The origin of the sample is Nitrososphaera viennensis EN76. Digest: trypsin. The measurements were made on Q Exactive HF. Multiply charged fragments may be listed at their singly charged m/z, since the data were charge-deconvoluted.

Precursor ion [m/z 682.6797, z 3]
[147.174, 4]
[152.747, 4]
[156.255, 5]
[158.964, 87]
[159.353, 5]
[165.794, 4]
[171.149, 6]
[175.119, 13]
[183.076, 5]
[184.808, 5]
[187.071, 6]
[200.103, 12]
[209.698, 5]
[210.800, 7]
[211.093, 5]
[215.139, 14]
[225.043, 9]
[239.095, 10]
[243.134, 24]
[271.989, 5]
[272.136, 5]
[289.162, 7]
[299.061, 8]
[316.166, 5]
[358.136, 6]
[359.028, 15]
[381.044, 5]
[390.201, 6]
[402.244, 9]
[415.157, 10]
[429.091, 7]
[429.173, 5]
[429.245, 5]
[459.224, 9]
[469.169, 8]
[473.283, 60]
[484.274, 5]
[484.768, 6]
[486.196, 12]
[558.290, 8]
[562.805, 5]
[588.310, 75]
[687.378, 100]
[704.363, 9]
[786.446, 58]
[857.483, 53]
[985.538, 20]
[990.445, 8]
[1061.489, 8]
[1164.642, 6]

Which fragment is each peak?
y1 = 175.12, y2 = 289.16, y3 = 402.24, y4 = 473.28, y5 = 588.31, y6 = 687.38, y7 = 786.45, y8 = 857.48, y8++ = 429.25, y9 = 985.54, b2 = 243.13, b3 = 390.20, b6 = 704.36, b9 = 990.45, b10 = 1061.49, y2-NH3 = 272.14, y9-H2O++ = 484.27, b4-H2O = 459.22, b5-H2O = 558.29, a2 = 215.14, int DA = 187.07, int AQ = 200.10, int GNDA = 358.14, int QGND = 415.16, int NDAQ = 429.17

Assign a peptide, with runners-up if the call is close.
#1 LEFSVQGNDAQAVVDALNR [99%]

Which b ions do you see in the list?
b2, b3, b6, b9 and b10.

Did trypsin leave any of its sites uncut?
None present.

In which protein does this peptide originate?
Uncharacterized protein (NVIE_018560, A0A060HRG3), residues 9 to 27.

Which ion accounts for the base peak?
What appears at m/z 687.378 is y6, namely the last 6 residues (VDALNR), charge 1+.